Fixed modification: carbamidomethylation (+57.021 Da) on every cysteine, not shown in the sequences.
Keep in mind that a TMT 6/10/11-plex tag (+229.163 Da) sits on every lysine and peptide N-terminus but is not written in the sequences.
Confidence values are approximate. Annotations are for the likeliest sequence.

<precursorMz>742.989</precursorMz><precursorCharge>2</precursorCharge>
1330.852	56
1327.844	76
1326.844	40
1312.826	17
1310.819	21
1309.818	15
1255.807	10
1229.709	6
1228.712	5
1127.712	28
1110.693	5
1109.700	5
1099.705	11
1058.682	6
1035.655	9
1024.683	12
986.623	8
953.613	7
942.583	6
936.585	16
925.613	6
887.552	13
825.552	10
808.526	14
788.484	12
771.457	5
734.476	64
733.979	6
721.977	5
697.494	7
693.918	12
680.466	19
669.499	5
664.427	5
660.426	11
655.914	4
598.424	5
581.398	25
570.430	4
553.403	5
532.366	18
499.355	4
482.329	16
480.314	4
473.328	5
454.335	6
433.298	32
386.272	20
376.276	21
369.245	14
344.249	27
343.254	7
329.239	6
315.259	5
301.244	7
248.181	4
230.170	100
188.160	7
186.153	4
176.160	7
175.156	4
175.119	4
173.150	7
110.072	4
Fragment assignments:
230.170	cleaved tag
734.476	prec-NH3 2+
433.298	y2
581.398	b3-NH3
376.276	y1
386.272	b1
680.466	b4-NH3
532.366	y3
936.585	b6-NH3
482.329	b2-NH3
808.526	b5-NH3
887.552	y6
788.484	y5
660.426	y4
1099.705	y8
825.552	b5
1035.655	b7-NH3
986.623	y7
953.613	b6
697.494	b4
925.613	a6
733.979	prec-H2O 2+
771.457	y5-NH3
598.424	b3
1109.700	b8
669.499	a4
570.430	a3
499.355	b2
Match: RLVVQQVGK
Posterior probability: 99%
Not ruled out: none in contention
Intensity explained: 51%
Cleavages seen: 8 of 8
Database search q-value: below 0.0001
Protein match: Obscurin (Obscn, A2AAJ9)
Protein's organism: Mus musculus
Neutral mass: 1483.963 Da
Order not shown by the fragments: none

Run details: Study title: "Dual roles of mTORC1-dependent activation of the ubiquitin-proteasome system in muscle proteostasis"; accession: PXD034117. The sample derives from Mus musculus. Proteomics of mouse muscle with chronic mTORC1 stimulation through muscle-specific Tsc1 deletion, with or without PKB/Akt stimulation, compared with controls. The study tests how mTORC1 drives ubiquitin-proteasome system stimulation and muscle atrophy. Experimental condition: material: skeletal muscle. Cleavage enzyme: trypsin. Measurements were performed with Q Exactive HF as the instrument.